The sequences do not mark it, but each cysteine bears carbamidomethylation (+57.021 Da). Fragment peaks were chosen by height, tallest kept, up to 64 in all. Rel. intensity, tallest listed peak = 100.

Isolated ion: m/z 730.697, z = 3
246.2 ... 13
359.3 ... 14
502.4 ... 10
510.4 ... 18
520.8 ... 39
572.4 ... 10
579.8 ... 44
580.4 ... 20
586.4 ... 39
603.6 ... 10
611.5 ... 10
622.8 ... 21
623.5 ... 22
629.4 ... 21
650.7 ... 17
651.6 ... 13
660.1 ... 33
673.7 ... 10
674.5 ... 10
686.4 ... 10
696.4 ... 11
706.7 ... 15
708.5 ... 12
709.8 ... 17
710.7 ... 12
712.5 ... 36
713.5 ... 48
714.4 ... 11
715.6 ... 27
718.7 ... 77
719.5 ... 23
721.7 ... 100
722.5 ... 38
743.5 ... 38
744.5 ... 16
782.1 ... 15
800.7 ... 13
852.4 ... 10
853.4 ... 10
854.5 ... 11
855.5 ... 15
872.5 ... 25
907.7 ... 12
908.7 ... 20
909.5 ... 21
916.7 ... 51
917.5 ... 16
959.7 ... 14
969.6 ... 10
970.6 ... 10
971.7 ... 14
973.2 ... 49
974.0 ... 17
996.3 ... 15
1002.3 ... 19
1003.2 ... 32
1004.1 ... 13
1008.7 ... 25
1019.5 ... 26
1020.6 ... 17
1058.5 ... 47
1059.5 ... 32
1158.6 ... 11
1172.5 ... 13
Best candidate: IGAHTPTYQAMFENGNVLAR
Confidence: very strong, 99%
Lower-ranked matches: none in contention
Formula: C96H148N28O29S
Calculated mass: 2189.0688 Da
Intensity explained: 35%
Cleavages seen: 10 of 19
From protein: Fructose-bisphosphate aldolase (A0A8W8MNT7)
Position in protein: 154-173
Organism: Magallana gigas
Precursor neutral mass: 2189.069 Da
Residues the ladder does not order: I1-Q9, N16-V17
Identified fragments: 916.7: b17++, 973.2: b18++, 520.8: b10++, 586.4: b11++, 743.5: y7, 660.1: b12++, 715.6: b13-H2O++, 1019.5: y9, 1008.7: b19++, 872.5: y8, 629.4: y6, 510.4: y9++, 1020.6: y9 13C, 744.5: y7 13C, 855.5: y8-NH3, 359.3: y3, 246.2: y2, 854.5: y8-H2O, 969.6: b9, 611.5: y11++, 572.4: y5

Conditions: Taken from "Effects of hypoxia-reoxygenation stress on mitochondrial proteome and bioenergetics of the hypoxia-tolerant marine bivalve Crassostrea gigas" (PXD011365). The specimen is from Magallana gigas. Experimental condition: material: gill mitochondria; extract: phosphoprotein-enriched mitochondrial proteins. The digestion used trypsin. How were the ions fragmented? By CID. Fragment m/z values are accurate only to about 0.5.